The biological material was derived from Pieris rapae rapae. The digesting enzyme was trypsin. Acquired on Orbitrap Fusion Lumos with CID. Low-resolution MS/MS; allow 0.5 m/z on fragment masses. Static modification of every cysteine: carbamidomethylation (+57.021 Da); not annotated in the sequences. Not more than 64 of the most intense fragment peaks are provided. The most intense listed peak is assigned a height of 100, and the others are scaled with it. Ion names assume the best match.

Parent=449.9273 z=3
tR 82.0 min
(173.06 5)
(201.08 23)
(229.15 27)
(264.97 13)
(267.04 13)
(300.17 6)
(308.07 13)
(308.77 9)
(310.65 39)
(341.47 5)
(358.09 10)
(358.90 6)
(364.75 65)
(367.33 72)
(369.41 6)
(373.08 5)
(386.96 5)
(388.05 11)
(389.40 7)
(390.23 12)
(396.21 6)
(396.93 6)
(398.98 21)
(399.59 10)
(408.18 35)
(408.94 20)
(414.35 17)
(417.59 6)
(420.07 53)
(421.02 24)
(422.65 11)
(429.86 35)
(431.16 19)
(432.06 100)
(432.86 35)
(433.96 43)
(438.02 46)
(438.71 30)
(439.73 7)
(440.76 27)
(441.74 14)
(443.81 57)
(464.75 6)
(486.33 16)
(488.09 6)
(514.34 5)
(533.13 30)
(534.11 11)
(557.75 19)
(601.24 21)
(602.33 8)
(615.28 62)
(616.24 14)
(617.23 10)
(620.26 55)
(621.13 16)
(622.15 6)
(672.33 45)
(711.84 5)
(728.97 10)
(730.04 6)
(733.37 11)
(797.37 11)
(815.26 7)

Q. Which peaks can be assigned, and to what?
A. 420.07 is y3+ +WSK | 533.13 is y4+ +L | 267.04 is y4++ | 620.26 is y5+ +S | 310.65 is y5++ | 733.37 is y6+ +L | 367.33 is y6++ | 432.06 is y7++ +E | 488.09 is y8++ +L | 373.08 is b3+ +KFP | 486.33 is b4+ +L | 615.28 is b5+ +E | 308.07 is b5++ | 364.75 is b6++ +L | 815.26 is b7+ +S | 408.18 is b7++ | 464.75 is b8++ +L | 557.75 is b9++ +W | 797.37 is b7-H2O+ | 601.24 is b10++ or y10-H2O++ | 443.81 is prec-H2O+++ | 534.11 is y4+ isotope | 616.24 is b5+ isotope | 621.13 is y5+ isotope

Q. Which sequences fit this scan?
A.
#1 KFPLELSLWSK - confident, 99%

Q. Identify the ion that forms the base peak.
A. What appears at m/z 432.06 is y7++, namely the last 7 residues (ELSLWSK), charge 2+.

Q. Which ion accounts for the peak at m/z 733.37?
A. That's y6+ at m/z 733.37, in other words the last 6 residues (LSLWSK), charge 1+.

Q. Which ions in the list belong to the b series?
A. b3, b4, b5, b6, b7, b8 and b9.

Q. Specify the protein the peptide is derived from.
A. DUF4776 domain-containing protein (PIBRA_LOCUS12859, A0A9P0XHY4, Pieris brassicae), residues 110 to 120; the same sequence is also encoded elsewhere (other genes: 1).